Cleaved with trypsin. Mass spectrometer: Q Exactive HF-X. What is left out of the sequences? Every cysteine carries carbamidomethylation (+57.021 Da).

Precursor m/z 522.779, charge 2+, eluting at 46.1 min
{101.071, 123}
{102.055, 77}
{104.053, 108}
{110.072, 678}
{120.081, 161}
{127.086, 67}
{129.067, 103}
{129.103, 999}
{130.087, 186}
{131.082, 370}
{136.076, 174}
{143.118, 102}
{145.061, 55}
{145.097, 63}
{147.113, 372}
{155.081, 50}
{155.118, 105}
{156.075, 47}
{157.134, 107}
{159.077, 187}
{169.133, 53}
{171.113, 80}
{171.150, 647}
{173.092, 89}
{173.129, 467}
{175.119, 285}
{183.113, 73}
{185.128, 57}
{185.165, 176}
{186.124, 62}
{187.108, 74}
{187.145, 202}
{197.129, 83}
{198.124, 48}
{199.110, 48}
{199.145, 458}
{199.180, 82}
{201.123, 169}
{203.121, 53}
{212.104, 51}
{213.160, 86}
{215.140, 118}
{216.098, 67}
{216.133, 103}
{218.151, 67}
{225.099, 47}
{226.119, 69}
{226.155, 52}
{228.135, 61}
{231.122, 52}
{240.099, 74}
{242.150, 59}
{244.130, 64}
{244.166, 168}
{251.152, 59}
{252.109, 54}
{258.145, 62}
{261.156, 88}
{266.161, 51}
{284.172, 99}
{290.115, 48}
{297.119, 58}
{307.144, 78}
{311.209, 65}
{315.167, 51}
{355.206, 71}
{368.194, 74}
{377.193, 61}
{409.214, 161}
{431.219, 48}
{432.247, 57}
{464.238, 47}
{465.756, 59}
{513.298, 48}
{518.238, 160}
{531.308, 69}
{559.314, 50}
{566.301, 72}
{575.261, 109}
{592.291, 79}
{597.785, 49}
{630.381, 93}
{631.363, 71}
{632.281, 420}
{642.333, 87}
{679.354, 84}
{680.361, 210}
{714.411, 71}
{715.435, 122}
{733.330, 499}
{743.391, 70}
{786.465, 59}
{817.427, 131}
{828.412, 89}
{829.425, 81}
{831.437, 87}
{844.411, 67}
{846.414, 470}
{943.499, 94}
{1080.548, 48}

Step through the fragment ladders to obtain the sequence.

With m/z 522.779 and charge 2+, the precursor has a neutral mass of 1043.543 Da.

y ions, from the C-terminus, starting at water plus a proton (19.018):
y1 147.113: +128.095 = K
y? 261.156: +114.043 = tentatively N, or G + G
y? 518.238: +257.082 = a mass that would fit C(+57.02) + P, or E + Q
y? 575.261: +57.023 = G
y? 632.281: +57.020 = G
y? 733.330: +101.049 = T
y? 846.414: +113.084 = L/I
Delta (MH+ - last y): 198.14 = tentatively V + V

These singly charged ions give only part of the sequence: [198.14]LTGG[257.082][114.043]K. I and L are not distinguished.

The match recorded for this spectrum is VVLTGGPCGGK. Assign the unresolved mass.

Gap 198.14 -> VV (198.137)
Gap 257.082 -> PC[Carbamidomethyl] (257.083)
Gap 114.043 -> GG (114.043)
Whole peptide: calculated 1043.543 Da, measured 1043.543.

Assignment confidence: firm
Assigned peaks: {"129.103": "y1-H2O", "130.087": "y1-NH3", "147.113": "y1", "171.150": "a2", "186.124": "y2-H2O", "187.108": "y2-NH3", "199.145": "b2", "212.104": "internal GGP", "216.098": "internal TGG", "244.130": "y3-NH3", "261.156": "y3", "464.238": "y10-H2O++", "518.238": "y5", "575.261": "y6", "632.281": "y7", "733.330": "y8", "828.412": "y9-H2O", "846.414": "y9"}